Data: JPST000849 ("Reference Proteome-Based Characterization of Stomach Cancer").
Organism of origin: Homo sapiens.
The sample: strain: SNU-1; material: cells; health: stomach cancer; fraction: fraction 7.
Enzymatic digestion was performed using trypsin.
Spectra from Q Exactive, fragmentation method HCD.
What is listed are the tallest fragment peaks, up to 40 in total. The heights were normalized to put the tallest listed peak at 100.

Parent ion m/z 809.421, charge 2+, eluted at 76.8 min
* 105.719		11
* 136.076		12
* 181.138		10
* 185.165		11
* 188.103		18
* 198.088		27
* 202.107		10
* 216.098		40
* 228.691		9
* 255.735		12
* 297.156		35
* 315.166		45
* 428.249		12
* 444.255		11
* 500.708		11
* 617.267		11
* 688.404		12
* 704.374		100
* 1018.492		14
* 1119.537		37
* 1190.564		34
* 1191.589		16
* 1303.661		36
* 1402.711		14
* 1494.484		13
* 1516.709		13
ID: NTVLATWQPYTTSK(+8.01)
How sure: secure, 99%
Other candidates: n/a
Explained intensity: 68% | Precursor neutral mass: 1616.827 Da | Residues whose order the peaks leave open: N1-T2, W7-Q8, P9-Y10, T11-K14
Assigned peaks: 704.374 = y6, 315.166 = b3, 216.098 = b2, 1119.537 = y9, 1303.661 = y11, 297.156 = b3-H2O, 198.088 = b2-H2O, 188.103 = a2, 1018.492 = y8, 428.249 = b4, 136.076 = Y immonium, 444.255 = y4